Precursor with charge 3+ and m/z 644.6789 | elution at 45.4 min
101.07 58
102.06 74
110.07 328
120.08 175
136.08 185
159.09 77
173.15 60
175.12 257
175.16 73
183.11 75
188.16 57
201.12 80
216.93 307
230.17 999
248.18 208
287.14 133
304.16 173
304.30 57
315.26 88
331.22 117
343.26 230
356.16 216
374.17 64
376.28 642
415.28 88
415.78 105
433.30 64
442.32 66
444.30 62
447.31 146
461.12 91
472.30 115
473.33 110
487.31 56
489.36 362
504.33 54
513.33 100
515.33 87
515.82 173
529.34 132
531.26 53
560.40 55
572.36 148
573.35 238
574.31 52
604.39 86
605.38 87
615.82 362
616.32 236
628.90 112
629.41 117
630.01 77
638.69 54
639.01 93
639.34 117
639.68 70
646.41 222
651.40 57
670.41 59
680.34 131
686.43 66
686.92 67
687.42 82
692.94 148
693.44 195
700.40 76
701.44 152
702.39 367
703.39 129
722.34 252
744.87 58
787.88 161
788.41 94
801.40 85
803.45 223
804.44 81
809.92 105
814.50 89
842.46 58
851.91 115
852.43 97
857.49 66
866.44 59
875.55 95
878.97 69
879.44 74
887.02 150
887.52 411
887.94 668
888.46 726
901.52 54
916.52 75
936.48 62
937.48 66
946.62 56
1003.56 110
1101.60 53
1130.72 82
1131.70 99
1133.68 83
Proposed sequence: no peptide assigned
Precursor neutral mass: 1931.015 Da

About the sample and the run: Taxon: Rattus norvegicus. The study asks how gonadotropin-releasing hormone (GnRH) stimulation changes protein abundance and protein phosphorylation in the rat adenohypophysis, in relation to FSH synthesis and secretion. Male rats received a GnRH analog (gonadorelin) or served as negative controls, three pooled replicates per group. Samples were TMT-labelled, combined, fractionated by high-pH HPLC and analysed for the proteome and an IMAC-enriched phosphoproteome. Protein digestion was performed with trypsin. Measured on Q Exactive HF (HCD).